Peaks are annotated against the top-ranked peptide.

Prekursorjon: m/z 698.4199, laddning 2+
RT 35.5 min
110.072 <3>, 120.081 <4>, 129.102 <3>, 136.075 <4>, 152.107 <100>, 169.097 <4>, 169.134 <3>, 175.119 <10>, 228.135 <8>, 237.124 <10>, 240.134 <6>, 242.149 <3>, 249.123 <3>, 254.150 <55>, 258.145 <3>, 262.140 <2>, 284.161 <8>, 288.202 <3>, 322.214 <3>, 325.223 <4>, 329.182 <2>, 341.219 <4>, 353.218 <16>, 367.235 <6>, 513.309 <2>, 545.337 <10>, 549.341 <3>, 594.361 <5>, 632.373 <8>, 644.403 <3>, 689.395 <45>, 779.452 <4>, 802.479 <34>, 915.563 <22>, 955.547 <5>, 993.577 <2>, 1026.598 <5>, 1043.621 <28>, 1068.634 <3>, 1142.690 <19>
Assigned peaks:
y1 175.119
internal VQ 228.135
b2-17 237.124
internal LGS-18 240.134
internal QL 242.149
b2 254.150
internal LGS 258.145
y2 288.202
a3 325.223
internal VQL 341.219
b3 353.218
y10-18^2 513.309
y5 545.337
b5 594.361
y6 632.373
y7 689.395
y8 802.479
y9 915.563
y10-17 1026.598
y10 1043.621
y11 1142.690
Match: GK[Crotonyl]VQLLGSGSILR
P(correct): 99%
Modifications: crotonylation on K2
Chemical formula: C62H110N18O18
Intensity explained: 65%
Bonds covered: 9 of 12
Protein match: Pyruvate dehydrogenase E1 component (aceE, P0AFG9)
Location: 725-737
Neutral mass: 1394.825 Da
Order not fixed by the main ion series: G1-K2, G9-I11

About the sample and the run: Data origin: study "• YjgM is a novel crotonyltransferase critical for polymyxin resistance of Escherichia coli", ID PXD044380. Sample: Escherichia coli. Conditions of this sample: material: whole-cell protein; genotype: wild type; extract: crotonyl-lysine peptide enrichment. Cleavage enzyme: trypsin. Instrument = Q Exactive; fragmentation = HCD.